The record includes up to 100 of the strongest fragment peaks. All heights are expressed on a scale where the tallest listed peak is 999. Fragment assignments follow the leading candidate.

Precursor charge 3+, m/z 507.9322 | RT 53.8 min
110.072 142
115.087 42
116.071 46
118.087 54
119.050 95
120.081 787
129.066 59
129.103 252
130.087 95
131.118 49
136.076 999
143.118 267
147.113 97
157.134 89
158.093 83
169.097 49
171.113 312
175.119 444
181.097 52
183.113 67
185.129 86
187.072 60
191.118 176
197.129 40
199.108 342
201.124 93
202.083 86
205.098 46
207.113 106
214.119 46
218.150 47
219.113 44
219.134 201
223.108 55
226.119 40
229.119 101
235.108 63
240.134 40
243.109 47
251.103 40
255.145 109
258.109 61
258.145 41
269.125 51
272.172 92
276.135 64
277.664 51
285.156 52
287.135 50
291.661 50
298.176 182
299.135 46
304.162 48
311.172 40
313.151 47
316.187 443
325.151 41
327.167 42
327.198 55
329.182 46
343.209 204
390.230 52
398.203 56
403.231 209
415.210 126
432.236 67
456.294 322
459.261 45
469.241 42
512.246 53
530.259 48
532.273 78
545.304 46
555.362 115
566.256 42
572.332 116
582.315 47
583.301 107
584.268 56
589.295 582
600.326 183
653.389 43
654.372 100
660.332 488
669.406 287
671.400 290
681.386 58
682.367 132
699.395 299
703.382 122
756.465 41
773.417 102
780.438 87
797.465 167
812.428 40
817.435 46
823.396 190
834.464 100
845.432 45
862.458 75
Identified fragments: 175.119 (y1 +R), 304.162 (y2 +E), 403.231 (y3 +V), 532.273 (y4 +E), 589.295 (y5 +G), 660.332 (y6 +A), 823.396 (y7 +Y), 276.135 (b2 +QF), 432.236 (b3 +R), 600.326 (b5 +PA), 699.395 (b6 +V), 862.458 (b7 +Y), 158.093 (y1-NH3), 287.135 (y2-NH3), 415.210 (b3-NH3), 582.315 (b5-H2O), 583.301 (b5-NH3), 291.661 (b5-H2O^2), 681.386 (b6-H2O), 682.367 (b6-NH3), 845.432 (b7-NH3), 572.332 (a5), 671.400 (a6), 834.464 (a7), 129.066 (internal-AG), 143.118 (internal-AV-CO), 169.097 (internal-PA), 171.113 (internal-AV), 187.072 (internal-GE), 201.124 (internal-EV-CO), 207.113 (internal-YA-CO), 229.119 (internal-EV), 235.108 (internal-YA), 258.109 (internal-AGE), 120.081 (imm F), 136.076 (imm Y)
Best hit: QFRPAVYAGEVER (confidence 99%)
PTMs: none; Formula: C68H104N20O20; Backbone bonds with an ion: 10 of 12; Organism: Mus musculus; Residues whose order the peaks leave open: Q1-F2, P4-A5

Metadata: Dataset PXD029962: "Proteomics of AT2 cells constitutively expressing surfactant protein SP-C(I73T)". Source species: Mus musculus. Recorded for this sample: strain: C57BL/6J; material: isolated lung alveolar type 2 cells; genotype: Sftpc I73T knock-in (I73T/CreERT). Proteolysis was carried out with trypsin. Fragmentation: HCD; instrument: Q Exactive HF.